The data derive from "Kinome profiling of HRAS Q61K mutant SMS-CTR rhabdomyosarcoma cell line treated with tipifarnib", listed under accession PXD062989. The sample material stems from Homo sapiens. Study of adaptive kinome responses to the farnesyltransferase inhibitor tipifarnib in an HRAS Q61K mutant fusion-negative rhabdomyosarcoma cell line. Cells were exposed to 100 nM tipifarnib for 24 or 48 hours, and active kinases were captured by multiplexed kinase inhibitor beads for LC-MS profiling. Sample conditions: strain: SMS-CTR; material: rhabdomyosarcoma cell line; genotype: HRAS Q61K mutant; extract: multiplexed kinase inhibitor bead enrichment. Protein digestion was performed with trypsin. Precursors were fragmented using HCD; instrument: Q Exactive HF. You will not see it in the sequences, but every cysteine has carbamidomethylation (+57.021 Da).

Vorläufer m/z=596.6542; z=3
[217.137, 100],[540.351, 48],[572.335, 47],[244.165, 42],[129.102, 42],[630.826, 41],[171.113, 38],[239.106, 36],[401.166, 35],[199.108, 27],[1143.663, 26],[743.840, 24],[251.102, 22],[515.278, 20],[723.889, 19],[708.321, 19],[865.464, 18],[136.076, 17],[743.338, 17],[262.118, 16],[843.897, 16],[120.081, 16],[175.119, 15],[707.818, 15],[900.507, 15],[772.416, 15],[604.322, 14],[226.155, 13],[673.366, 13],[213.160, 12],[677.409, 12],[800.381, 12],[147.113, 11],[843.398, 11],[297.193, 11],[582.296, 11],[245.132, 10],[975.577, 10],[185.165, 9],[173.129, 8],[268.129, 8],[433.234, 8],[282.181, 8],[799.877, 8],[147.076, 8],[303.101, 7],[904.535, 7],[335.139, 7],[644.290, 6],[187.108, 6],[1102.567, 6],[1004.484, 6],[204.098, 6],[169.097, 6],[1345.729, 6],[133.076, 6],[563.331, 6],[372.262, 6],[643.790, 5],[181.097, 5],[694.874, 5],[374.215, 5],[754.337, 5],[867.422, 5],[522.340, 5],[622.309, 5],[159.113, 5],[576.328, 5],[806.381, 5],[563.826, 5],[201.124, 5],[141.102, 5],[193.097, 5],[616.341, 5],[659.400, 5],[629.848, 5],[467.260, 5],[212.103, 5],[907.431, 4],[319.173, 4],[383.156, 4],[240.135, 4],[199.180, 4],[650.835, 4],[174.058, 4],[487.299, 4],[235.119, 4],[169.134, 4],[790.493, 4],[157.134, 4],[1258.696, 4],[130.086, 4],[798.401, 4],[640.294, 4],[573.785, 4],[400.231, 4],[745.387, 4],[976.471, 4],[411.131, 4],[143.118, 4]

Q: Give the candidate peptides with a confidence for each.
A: MIPTSDPAANLHPAKPK
P(correct): 99%
Other possibilities: -

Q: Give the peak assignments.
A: 217.137 is a2; 540.351 is y5; 572.335 is y11 2+; 244.165 is y2; 129.102 is y1-H2O; 401.166 is int(PTSD); 1143.663 is y11; 515.278 is y15 3+; 723.889 is y14 2+; 772.416 is y15 2+; 604.322 is int(PAANLH); 226.155 is y2-H2O; 673.366 is y13 2+; 677.409 is y6; 147.113 is y1; 297.193 is int(PAK); 245.132 is b2; 975.577 is y9; 904.535 is y8; 1345.729 is y13; 372.262 is y3; 563.826 is y11-NH3 2+; 629.848 is y12 2+; 467.260 is int(PAANL); 240.135 is int(PAA); 790.493 is y7; 1258.696 is y12; 130.086 is y1-NH3